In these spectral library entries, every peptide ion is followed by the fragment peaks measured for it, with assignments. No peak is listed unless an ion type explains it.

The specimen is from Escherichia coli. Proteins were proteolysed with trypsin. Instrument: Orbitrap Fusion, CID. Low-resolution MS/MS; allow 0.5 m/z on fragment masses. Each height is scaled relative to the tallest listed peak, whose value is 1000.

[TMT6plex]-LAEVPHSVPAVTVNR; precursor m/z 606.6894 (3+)
438.72[151](b6++) 473.22[462](b7-H2O++) 482.18[285](b7++) 489.20[51](y4) 522.88[732](b8-H2O++) 543.18[79](b3)
589.22[95](y11++) 600.68[317](precursor-H2O+++) 642.29[217](b4 or y6-NH3) 665.25[126](b11++) 756.41[1000](y7) 757.53[313](y7 isotope)
855.42[70](y8) 856.54[29](y8 isotope) 942.53[120](y9) 943.44[47](y9 isotope)
P(correct): 99%

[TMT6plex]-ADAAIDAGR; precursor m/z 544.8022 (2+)
175.14[72](y1) 301.22[36](b1) 303.15[534](y3) 416.30[192](b2) 418.18[21](y4) 487.31[65](b3)
513.28[37](y5-H2O) 531.35[54](y5) 536.05[344](precursor-H2O++) 558.25[57](b4) 671.38[81](b5) 672.27[20](b5 isotope)
673.28[211](y7) 786.33[1000](b6) 787.23[110](b6 isotope) 857.36[51](b7) 858.32[14](b7 isotope) 914.41[61](b8)
P(correct): 99%